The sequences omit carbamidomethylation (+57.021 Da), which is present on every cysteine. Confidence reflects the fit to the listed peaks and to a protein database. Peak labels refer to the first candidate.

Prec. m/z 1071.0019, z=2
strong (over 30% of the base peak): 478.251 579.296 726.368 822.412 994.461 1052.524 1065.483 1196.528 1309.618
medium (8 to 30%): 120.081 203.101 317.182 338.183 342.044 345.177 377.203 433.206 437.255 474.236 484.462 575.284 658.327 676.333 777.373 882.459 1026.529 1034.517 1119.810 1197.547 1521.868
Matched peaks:
338.183,y2
437.255,y3
822.412,y8
994.461,y10
1065.483,y11
1196.528,y12
1309.618,y13
120.081,Imm-F
Candidate peptides:
* FIDDGGNLLMAGN[+0.9840]AAAGDVYR	high, 90%
Chemical formula: C92H141N25O32S
Bonds covered: 7 of 20
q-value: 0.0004
Neutral mass: 2139.989 Da

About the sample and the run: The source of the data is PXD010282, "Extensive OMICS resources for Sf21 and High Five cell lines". The study covers Spodoptera frugiperda and Trichoplusia ni. Experimental condition: strain: High Five; material: cells; extract: tryptic peptides, high pH reversed-phase prefractionated; method: MaxQuant Andromeda peak list, HCD FTMS. Proteolysis was carried out with trypsin. Multiply charged fragments may be listed at their singly charged m/z, since the data were charge-deconvoluted.